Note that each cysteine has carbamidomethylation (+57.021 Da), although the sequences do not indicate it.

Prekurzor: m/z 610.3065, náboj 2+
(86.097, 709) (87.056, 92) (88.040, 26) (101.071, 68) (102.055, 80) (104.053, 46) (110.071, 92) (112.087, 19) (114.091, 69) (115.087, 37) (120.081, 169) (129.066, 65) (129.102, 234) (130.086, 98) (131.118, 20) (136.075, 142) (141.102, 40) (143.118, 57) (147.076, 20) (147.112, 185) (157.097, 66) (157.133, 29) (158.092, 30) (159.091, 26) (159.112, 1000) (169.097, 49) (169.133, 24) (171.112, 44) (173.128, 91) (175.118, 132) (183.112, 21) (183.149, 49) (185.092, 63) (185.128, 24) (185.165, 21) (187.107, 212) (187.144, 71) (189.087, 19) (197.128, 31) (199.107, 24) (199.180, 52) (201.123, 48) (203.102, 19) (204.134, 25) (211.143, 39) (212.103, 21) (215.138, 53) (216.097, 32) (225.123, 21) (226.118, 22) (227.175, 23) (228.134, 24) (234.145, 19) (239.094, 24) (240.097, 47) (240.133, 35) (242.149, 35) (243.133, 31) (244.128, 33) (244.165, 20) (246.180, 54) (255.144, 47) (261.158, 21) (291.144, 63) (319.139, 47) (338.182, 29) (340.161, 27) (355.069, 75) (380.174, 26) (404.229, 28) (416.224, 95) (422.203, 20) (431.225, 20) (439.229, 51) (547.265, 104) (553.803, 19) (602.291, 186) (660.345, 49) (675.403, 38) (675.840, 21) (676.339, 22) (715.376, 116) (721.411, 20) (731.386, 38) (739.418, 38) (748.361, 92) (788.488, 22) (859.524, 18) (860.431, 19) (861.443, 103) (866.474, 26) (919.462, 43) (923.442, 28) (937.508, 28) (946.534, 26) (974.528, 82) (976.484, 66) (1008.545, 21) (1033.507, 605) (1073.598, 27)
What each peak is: {"159.112": "a2", "86.097": "immonium L/I", "1033.507": "y9", "129.102": "internal VG-CO", "187.107": "b2", "602.291": "y4", "120.081": "immonium F", "136.075": "immonium Y", "175.118": "y1", "715.376": "y5", "976.484": "y8", "157.097": "internal VG", "439.229": "y3", "169.097": "b2-H2O", "319.139": "internal GGGF", "919.462": "y7", "244.128": "b3", "158.092": "y1-NH3", "338.182": "y2", "340.161": "b5-H2O", "226.118": "b3-H2O", "261.158": "internal FI", "422.203": "y3-NH3", "112.087": "immonium R-NH3"}
Match: SVGGGFIYTYR
Confidence in the match: high
Formula: C57H82N14O16
Matched intensity: 55%
Bonds covered: 8 of 10
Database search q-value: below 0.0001
Protein: Splicing factor 3B subunit 3 (SF3B3, A0A671VBP0)
Location: 919-929
Precursor neutral mass: 1218.598 Da

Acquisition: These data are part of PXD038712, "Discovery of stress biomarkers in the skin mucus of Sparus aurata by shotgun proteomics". Organism(s): Sparus aurata. Sample details: material: skin mucus; treatment: hypoxia. Digestion: trypsin. Acquisition was done on Q Exactive.